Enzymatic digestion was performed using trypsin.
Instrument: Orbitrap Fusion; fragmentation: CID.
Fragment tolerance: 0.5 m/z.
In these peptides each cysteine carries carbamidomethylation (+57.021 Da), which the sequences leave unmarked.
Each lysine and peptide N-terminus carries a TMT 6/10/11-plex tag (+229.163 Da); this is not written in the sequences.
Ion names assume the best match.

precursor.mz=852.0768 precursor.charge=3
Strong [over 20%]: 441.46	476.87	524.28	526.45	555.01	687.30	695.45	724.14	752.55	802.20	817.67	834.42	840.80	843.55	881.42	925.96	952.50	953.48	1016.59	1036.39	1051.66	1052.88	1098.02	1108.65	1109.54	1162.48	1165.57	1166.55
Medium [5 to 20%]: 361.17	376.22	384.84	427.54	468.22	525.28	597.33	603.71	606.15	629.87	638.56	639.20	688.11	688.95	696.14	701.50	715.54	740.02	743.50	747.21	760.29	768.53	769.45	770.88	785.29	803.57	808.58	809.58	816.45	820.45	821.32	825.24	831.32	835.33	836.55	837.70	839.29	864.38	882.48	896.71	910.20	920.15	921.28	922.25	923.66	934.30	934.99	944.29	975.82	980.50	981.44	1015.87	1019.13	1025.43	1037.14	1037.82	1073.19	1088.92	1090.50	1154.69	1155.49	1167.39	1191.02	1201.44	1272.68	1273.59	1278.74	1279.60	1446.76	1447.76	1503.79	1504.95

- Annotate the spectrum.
  - y3, 361.17
- y4, 524.28
- y5, 687.30
- y6, 834.42
- y8, 1036.39
- y9, 1165.57
- y10, 1278.74
- y12, 1446.76
- y12++, 724.14
- y13, 1503.79
- y13++, 752.55
- y14++, 802.20
- b4, 768.53
- b5, 881.42
- b6, 952.50
- b7, 1051.66
- b8, 1108.65
- b11++, 695.45
- b13++, 817.67
- y6-H2O, 816.45
- b5-NH3, 864.38
- b10-H2O++, 629.87
- b13-H2O++, 808.58
- y4 isotope, 525.28
- y5 isotope, 688.11
- b5 isotope, 882.48
- b6 isotope, 953.48
- b8 isotope, 1109.54
- y10 isotope, 1279.60
- y13 isotope, 1504.95

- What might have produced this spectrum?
  YNM[Oxidation]NLAVGPALEDSFYYEGR (0.99)